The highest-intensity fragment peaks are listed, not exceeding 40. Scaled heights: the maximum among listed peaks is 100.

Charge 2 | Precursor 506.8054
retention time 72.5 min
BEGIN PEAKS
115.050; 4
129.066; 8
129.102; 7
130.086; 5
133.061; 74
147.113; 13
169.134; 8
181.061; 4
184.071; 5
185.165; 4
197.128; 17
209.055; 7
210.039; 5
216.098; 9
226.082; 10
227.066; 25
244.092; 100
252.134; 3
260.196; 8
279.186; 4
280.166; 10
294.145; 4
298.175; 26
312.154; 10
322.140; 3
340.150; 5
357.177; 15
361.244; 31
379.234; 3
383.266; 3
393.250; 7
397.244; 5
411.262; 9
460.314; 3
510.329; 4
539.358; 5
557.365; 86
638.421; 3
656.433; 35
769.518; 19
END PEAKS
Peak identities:
* 147.113 = y_1
* 260.196 = y_2
* 361.244 = y_3
* 460.314 = y_4
* 557.365 = y_5
* 279.186 = y_5^2
* 656.433 = y_6
* 769.518 = y_7
* 244.092 = b_2
* 357.177 = b_3
* 129.102 = y_1-18
* 130.086 = y_1-17
* 539.358 = y_5-18
* 638.421 = y_6-18
* 226.082 = b_2-18
* 227.066 = b_2-17
* 340.150 = b_3-17
* 216.098 = a_2
* 169.134 = int(VP-28)
* 197.128 = int(VP)
* 280.166 = int(PVT-18)
* 298.175 = int(PVT)
* 397.244 = int(VPVT)
* 411.262 = int(PVTL)
Match: DQIVPVTLK [99%]
Modifications: none; Elemental formula: C46H81N11O14; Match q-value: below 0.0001; Protein: Acetyl-CoA acetyltransferase (bktB, Q1LNN1); Location: 198-206; Neutral mass: 1011.596 Da; Residues whose order the peaks leave open: D1-Q2

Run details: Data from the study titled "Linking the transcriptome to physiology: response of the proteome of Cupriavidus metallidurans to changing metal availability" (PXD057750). In terms of species, the sample is from Cupriavidus metallidurans CH34. Digestion: trypsin. Fragmentation was carried out by HCD, with Orbitrap Exploris 480 as the instrument.